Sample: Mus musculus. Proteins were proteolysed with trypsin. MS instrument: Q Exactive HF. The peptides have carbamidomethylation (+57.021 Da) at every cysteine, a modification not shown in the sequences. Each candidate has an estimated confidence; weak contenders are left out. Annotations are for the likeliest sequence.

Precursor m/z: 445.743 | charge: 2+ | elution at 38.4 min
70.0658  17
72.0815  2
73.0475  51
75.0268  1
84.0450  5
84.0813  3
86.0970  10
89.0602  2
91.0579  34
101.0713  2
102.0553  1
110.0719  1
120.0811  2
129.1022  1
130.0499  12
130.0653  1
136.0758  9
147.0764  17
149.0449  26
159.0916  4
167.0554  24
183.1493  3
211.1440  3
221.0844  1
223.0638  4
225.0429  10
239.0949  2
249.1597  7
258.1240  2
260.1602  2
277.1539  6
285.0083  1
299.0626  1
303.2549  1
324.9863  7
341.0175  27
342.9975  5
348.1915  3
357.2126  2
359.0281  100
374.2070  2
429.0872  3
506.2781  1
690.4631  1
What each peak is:
y1 +Q 147.08
y2 +L 260.16
y3 +P 357.21
b2 +YI 277.15
b3 +A 348.19
y1-NH3 130.05
a2 249.16
imm(P) 70.07
imm(Q-NH3) 84.05
imm(L/I) 86.10
imm(Q) 101.07
imm(Y) 136.08
imm(W) 159.09
Best match: YIAWPLQ 70%